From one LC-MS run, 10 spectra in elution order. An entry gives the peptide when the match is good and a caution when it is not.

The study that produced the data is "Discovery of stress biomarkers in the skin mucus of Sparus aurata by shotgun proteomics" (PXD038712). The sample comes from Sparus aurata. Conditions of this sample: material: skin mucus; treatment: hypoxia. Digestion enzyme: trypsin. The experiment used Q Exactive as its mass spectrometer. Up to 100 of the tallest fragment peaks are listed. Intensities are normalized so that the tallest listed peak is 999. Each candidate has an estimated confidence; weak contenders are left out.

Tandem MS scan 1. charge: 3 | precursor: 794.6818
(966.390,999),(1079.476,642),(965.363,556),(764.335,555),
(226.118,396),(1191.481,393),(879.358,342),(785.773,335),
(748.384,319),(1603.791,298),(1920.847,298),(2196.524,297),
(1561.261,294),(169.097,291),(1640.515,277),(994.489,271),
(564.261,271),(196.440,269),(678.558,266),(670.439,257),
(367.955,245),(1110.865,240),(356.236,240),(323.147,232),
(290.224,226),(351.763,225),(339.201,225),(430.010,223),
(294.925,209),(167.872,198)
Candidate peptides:
  QC[Carbamidomethyl]ISGC[Carbamidomethyl]VC[Carbamidomethyl]PAGLLSDGNGGC[Carbamidomethyl]TAK | possible
Ion assignments:
internal PAG: 226.118
internal PAGL: 339.201
y_8: 764.335
y_9: 879.358
b_8: 965.363
y_10: 966.390
y_11: 1079.476

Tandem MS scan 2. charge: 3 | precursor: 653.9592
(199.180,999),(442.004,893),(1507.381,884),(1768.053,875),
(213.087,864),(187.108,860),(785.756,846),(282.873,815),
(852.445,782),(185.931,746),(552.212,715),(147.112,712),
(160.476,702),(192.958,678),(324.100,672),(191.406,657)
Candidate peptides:
  C[Carbamidomethyl]YLDPDTENDVSYGALK | probable
Elemental formula: C84H126N20O32S
Bond coverage: 4 of 16
Ion assignments:
y_1: 147.112
b_2: 324.100
b_4: 552.212
y_8: 852.445

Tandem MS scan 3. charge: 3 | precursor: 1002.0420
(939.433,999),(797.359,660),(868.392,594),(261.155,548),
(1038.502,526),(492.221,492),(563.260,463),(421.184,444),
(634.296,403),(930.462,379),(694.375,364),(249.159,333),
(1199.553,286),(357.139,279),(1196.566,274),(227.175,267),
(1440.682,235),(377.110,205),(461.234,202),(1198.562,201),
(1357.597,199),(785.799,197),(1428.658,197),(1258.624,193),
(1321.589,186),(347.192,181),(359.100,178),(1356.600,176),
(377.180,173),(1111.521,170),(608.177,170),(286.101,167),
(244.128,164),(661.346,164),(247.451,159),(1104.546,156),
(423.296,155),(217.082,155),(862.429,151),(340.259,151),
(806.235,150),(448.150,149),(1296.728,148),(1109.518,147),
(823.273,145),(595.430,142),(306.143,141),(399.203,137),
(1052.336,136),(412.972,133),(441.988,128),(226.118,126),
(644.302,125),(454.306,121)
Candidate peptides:
  DTC[Carbamidomethyl]AC[Carbamidomethyl]NTGGDC[Carbamidomethyl]EC[Carbamidomethyl]FC[Carbamidomethyl]SAVAAYAAAC[Carbamidomethyl]NK | confident
Elemental formula: C116H178N36O46S6
Bond coverage: 17 of 26
Ion assignments:
b_2: 217.082
y_2-NH3: 244.128
y_2: 261.155
internal AAY: 306.143
b_3-H2O: 359.100
b_3: 377.110
internal AAYA: 377.180
y_3: 421.184
b_4: 448.150
y_4: 492.221
y_5: 563.260
b_5: 608.177
y_6: 634.296
y_7: 797.359
b_7-NH3: 806.235
b_7: 823.273
y_8: 868.392
y_9: 939.433
y_10: 1038.502
b_10: 1052.336
y_12: 1196.566
y_13: 1356.600
y_13 iso1: 1357.597
Likely co-fragmented peptide: IILTVTDSNDNAPAFTQSSYEATVAENK (3+, m/z 1000.49): b_2 227.175, b_3 340.259, y_4 461.234, y_6 661.346, y_10 1111.521, y_11 1198.562

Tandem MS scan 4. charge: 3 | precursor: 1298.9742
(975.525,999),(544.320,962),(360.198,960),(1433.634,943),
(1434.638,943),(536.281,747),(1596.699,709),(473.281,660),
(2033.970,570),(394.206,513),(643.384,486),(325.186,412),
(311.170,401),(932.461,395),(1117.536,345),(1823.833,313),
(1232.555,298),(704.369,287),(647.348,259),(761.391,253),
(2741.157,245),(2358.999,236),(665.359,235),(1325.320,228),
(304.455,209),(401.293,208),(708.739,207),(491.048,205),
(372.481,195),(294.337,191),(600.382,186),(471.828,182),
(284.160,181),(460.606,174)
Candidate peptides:
  VTAPAPQPNVPQPSVYNTPINLYSNDNAC[Carbamidomethyl]EVALGQR | probable
Elemental formula: C169H264N48O56S
Bond coverage: 13 of 35
Ion assignments:
internal PSV: 284.160
internal PNV: 311.170
internal VPQ: 325.186
y_3: 360.198
internal PAPQ: 394.206
y_4: 473.281
internal PQPNV: 536.281
y_5: 544.320
y_6: 643.384
b_7-H2O: 647.348
b_7: 665.359
y_8: 932.461
b_10: 975.525
y_10: 1117.536
y_11: 1232.555
y_13: 1433.634
y_13 iso1: 1434.638
y_14: 1596.699
y_16: 1823.833
y_18: 2033.970

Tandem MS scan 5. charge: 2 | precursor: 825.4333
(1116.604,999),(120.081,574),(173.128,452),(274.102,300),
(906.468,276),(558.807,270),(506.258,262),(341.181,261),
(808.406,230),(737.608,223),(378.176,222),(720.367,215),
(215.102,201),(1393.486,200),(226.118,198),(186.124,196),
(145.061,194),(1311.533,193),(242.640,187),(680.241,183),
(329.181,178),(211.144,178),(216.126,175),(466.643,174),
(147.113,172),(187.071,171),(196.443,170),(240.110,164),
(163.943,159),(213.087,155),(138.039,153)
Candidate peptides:
  ADSLFPIVSAASIC[Carbamidomethyl]AK | probable
Elemental formula: C73H120N18O23S
Bond coverage: 7 of 15
Ion assignments:
Imm-F: 120.081
y_1: 147.113
b_2: 187.071
internal PI: 211.144
b_3: 274.102
internal VSAA: 329.181
y_3: 378.176
y_11++: 558.807
y_7: 720.367
y_9: 906.468
y_11: 1116.604

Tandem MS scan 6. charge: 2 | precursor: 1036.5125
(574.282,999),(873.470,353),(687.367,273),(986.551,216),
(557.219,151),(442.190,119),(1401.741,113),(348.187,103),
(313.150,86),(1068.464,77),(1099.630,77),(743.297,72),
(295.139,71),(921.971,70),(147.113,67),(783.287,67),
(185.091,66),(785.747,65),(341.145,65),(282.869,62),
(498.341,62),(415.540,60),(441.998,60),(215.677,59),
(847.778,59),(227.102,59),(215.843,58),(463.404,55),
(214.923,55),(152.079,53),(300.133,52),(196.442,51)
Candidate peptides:
  ETPSQEDWLISVLPENSK | probable
Elemental formula: C91H142N22O33
Bond coverage: 7 of 17
Ion assignments:
y_1: 147.113
internal PS: 185.091
internal PE: 227.102
internal PSQ-H2O: 295.139
internal PSQ: 313.150
internal PEN: 341.145
y_3: 348.187
internal PSQE: 442.190
internal PSQED: 557.219
y_5: 574.282
y_6: 687.367
internal PSQEDW: 743.297
y_8: 873.470
y_9: 986.551
b_9-H2O: 1068.464
y_10: 1099.630

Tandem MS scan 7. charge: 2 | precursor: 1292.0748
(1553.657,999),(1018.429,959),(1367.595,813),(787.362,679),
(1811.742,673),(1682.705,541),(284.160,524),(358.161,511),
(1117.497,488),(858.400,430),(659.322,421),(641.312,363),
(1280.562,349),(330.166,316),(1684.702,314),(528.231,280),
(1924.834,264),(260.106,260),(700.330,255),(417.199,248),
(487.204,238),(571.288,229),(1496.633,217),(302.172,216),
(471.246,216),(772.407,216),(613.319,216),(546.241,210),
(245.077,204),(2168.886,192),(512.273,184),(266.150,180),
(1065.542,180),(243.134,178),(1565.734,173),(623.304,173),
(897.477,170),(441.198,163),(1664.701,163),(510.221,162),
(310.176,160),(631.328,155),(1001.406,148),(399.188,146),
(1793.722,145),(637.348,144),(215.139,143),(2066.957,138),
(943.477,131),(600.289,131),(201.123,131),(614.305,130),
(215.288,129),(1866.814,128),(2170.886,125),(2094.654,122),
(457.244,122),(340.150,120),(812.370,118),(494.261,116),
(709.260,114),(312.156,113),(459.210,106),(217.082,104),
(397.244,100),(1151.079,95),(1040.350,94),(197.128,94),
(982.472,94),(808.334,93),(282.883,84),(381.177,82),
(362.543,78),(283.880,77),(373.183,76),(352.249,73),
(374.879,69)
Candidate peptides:
  ISTLDELEEGESYVC[Carbamidomethyl]ASENFYK | confident
Elemental formula: C112H167N25O43S
Bond coverage: 18 of 21
Ion assignments:
internal TL-H2O: 197.128
b_2: 201.123
internal TL: 215.139
internal ES: 217.082
internal EL: 243.134
internal DE: 245.077
internal VC[Carbamidomethyl]: 260.106
b_3-H2O: 284.160
b_3: 302.172
y_2: 310.176
internal TLD-H2O: 312.156
internal TLD: 330.166
internal LDE-H2O: 340.150
internal LDE: 358.161
b_4-H2O: 397.244
internal STLD: 417.199
y_3: 457.244
internal TLDE: 459.210
internal LDEL: 471.246
internal DELE: 487.204
b_5-H2O: 512.273
y_4: 571.288
a_6: 631.328
b_6-H2O: 641.312
b_6: 659.322
y_5: 700.330
b_7: 772.407
y_6: 787.362
y_7: 858.400
y_8-NH3: 1001.406
y_8: 1018.429
y_9: 1117.497
y_10: 1280.562
y_11: 1367.595
y_12: 1496.633
y_13: 1553.657
b_14: 1565.734
y_14-H2O: 1664.701
y_14: 1682.705
y_15-H2O: 1793.722
y_15: 1811.742
y_16: 1924.834
y_18: 2168.886

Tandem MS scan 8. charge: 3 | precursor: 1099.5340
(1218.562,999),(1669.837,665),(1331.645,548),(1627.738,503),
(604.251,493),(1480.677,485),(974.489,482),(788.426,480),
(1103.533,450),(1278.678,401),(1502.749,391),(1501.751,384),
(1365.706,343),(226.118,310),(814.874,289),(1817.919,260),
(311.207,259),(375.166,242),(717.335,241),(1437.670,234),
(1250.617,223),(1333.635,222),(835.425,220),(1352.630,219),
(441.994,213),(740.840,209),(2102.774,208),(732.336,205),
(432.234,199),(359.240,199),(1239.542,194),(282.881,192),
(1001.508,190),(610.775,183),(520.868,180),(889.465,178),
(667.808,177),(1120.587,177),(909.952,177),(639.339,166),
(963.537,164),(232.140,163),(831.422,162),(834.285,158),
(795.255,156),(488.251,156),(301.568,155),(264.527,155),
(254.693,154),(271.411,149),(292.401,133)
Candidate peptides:
  QFRPPMGC[Carbamidomethyl]YTLEFPAGLIDEGESAEAAALR | probable
Elemental formula: C145H222N38O46S2
Bond coverage: 10 of 29
Ion assignments:
internal PAG: 226.118
y_3: 359.240
b_3: 432.234
b_10-H2O++: 610.775
b_11-NH3++: 667.808
b_12++: 740.840
y_8: 788.426
y_17++: 835.425
y_10: 974.489
y_11: 1103.533
y_12: 1218.562
y_13: 1331.645
b_12: 1480.677
y_15: 1501.751
y_15 iso1: 1502.749
b_13: 1627.738
y_17: 1669.837

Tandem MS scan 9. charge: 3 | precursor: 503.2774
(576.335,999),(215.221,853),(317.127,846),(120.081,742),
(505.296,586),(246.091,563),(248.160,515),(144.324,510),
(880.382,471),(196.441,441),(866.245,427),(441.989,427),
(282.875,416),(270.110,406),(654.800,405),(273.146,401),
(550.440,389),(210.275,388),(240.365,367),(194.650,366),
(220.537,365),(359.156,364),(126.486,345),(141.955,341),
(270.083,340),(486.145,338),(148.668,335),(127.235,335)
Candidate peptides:
  MNAIFEIIAASVTK | probable
Elemental formula: C68H114N16O20S
Bond coverage: 5 of 13
Ion assignments:
Imm-F: 120.081
b_2: 246.091
y_2: 248.160
b_3: 317.127
y_5: 505.296
y_6: 576.335

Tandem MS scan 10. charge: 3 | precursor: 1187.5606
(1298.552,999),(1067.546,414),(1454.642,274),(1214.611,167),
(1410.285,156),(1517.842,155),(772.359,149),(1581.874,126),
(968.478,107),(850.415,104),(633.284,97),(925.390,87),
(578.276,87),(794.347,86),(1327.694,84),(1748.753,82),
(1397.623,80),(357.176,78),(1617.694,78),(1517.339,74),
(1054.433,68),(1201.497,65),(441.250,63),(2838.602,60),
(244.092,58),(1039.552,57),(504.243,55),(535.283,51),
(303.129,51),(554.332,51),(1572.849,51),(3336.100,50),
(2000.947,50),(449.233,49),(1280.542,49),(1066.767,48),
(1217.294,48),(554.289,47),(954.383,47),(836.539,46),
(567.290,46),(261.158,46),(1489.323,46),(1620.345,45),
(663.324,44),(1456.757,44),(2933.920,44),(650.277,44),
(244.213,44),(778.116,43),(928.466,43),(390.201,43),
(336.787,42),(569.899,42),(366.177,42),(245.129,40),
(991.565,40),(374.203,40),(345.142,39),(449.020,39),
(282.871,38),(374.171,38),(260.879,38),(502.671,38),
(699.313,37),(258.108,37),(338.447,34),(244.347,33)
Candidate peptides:
  SAIRDDNPVVFLENELMYGVPFEMSEESQSK | confident
Elemental formula: C155H238N38O54S2
Bond coverage: 17 of 30
Ion assignments:
internal EN: 244.092
internal LM: 245.129
internal FL: 261.158
internal SQS: 303.129
internal ESQ: 345.142
internal LEN: 357.176
internal ELM: 374.171
internal FLE: 390.201
y_4: 449.233
internal FLEN: 504.243
y_5: 578.276
y_12++: 699.313
b_7: 772.359
y_7: 794.347
b_15++: 850.415
y_8: 925.390
b_9: 968.478
a_10: 1039.552
y_9: 1054.433
b_10: 1067.546
y_10: 1201.497
b_11: 1214.611
y_11-H2O: 1280.542
y_11: 1298.552
b_12: 1327.694
y_12: 1397.623
y_13: 1454.642
y_14: 1617.694
y_15: 1748.753